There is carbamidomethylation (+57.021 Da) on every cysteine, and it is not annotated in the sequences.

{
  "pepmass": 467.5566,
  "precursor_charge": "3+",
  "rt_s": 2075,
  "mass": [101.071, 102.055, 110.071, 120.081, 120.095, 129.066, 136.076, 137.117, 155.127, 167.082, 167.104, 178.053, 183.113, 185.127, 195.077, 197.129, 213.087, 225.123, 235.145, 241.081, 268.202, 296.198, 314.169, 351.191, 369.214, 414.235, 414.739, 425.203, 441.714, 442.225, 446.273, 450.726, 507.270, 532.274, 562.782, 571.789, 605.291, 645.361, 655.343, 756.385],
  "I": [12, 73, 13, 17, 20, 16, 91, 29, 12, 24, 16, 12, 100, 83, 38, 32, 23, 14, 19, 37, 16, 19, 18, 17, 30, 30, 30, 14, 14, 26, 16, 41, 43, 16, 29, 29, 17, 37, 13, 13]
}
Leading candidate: EEELR(+10.01)EYQER(+10.01) (confidence 99%)
Mods: a heavy SILAC label on R5 and a heavy SILAC label on R10
Chemical formula: C45[13C]12H89N9[15N]8O23
Monoisotopic mass: 1399.6483 Da
Error: -0.2 ppm
Matched intensity: 45%
Bonds covered: 7 of 9
Species: Homo sapiens
Observed mass: 1399.648 Da
Residues whose order the peaks leave open: R5-E6
Assignments: imm. Y 136.076, y1 185.127, a1 102.055, y7++ 507.270, y6++ 450.726, b2-H2O 241.081, y8++ 571.789, y8-H2O++ 562.782, y3 442.225, y2 314.169, y4 605.291, y3-NH3 425.203, imm. Q 101.071

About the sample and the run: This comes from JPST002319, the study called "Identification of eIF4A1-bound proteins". The sample material stems from Homo sapiens. The study identifies proteins bound to the translation initiation factor eIF4A1 in HEK293 cells. Lysates from unlabelled naive cells and heavy-labelled cells expressing SBP-tagged eIF4A1 were subjected to streptavidin pulldown and pooled for a single SILAC LC-MS/MS analysis. SILAC labelling (light naive, heavy SBP-eIF4A1); streptavidin pulldown from lysates; pulldowns pooled; LC-MS/MS on Q Exactive. Recorded for this sample: strain: HEK293; material: cells; extract: streptavidin pulldown; silac mix: light naive cells vs heavy SBP-tagged eIF4A1-expressing cells. Protease: trypsin. Mass spectrometer: Q Exactive.